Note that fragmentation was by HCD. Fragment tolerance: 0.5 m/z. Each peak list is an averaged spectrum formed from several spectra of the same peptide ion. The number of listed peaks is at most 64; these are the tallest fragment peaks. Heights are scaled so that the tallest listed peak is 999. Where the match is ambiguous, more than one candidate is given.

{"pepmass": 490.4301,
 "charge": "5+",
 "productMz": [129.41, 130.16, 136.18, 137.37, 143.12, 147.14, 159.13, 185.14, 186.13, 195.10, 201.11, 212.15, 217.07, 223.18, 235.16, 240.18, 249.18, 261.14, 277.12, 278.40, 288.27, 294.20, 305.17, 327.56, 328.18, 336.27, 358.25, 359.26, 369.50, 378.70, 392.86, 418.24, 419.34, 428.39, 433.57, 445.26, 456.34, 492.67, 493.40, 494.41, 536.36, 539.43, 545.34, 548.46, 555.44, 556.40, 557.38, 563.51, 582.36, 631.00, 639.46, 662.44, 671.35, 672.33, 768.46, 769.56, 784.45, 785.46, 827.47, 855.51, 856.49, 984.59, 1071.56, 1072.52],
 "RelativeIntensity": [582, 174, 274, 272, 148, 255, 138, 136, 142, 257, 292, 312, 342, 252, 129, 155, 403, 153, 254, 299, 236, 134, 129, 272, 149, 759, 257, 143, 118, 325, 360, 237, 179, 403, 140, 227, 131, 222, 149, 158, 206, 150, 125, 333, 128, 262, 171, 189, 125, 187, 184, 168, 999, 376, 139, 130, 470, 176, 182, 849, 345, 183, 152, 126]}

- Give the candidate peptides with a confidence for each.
  RHFDDIAFSVFETDEGHSPNK
Confidence in the match: high

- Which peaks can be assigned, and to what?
  147.14: y(1)+, 261.14: y(2)+, 358.25: y(3)+, 445.26: y(4)+, 223.18: y(4)++, 582.36: y(5)+, 639.46: y(6)+, 768.46: y(7)+, 984.59: y(9)+, 631.00: y(11)++, 294.20: b(2)+, 556.40: b(4)+, 671.35: b(5)+, 336.27: b(5)++, 784.45: b(6)+, 392.86: b(6)++, 855.51: b(7)+, 428.39: b(7)++, 545.34: b(9)++, 548.46: y(10)-H2O++, 1071.56: b(9)-H2O+, 827.47: a(7)+, 672.33: b(5)+ 13C, 785.46: b(6)+ 13C, 856.49: b(7)+ 13C

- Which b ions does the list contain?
  b2, b4, b5, b6, b7 and b9.

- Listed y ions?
  y1, y2, y3, y4, y5, y6, y7, y9 and y11.